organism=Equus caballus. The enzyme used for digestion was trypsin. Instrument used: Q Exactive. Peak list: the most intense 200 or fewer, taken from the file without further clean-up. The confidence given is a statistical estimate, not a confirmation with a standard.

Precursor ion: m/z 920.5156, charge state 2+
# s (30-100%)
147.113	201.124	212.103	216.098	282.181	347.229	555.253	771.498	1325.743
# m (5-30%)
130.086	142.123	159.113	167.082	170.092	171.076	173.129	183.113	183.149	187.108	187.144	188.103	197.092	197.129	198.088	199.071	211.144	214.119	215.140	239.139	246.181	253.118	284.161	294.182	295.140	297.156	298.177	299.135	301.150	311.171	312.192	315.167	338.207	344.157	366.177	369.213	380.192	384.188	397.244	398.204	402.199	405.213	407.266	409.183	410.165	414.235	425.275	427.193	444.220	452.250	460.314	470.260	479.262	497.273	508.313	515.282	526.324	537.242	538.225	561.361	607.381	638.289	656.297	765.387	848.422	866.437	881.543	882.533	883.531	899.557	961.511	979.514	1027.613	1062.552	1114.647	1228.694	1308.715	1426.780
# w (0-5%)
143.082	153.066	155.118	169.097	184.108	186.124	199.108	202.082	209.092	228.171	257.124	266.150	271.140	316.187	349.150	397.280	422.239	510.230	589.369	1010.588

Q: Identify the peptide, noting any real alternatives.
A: LSVNTPNSQQPLTITVK, probability 99%

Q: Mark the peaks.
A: 147.113 (y1), 246.181 (y2), 347.229 (y3), 460.314 (y4), 561.361 (y5), 771.498 (y7), 899.557 (y8), 1027.613 (y9), 1114.647 (y10), 1228.694 (y11), 1325.743 (y12), 1426.780 (y13), 201.124 (b2), 414.235 (b4), 515.282 (b5), 130.086 (y1-17), 228.171 (y2-18), 881.543 (y8-18), 882.533 (y8-17), 1010.588 (y9-17), 1308.715 (y12-17), 183.113 (b2-18), 282.181 (b3-18), 497.273 (b5-18), 173.129 (a2), 159.113 (int(SV-28)), 169.097 (int(SV-18)), 183.149 (int(PL-28)), 184.108 (int(PN-28)), 186.124 (int(VN-28)), 187.108 (int(SV)), 187.144 (int(LT-28)), 188.103 (int(NT-28)), 197.129 (int(LT-18)), 198.088 (int(NT-18)), 199.108 (int(TP)), 202.082 (int(NS)), 211.144 (int(PL)), 212.103 (int(PN)), 214.119 (int(VN)), 215.140 (int(LT)), 216.098 (int(NT)), 257.124 (int(QQ)), 294.182 (int(PLT-18)), 297.156 (int(VNT-18)), 298.177 (int(TIT-18)), 299.135 (int(PNS)), 301.150 (int(SVN)), 312.192 (int(PLT)), 315.167 (int(VNT)), 316.187 (int(TIT)), 344.157 (int(SQQ)), 402.199 (int(SVNT)), 425.275 (int(PLTI)), 427.193 (int(NTPN)), 526.324 (int(PLTIT)), 555.253 (int(PNSQQ)), 883.531 (y8-17+i)

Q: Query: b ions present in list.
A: b2, b4 and b5.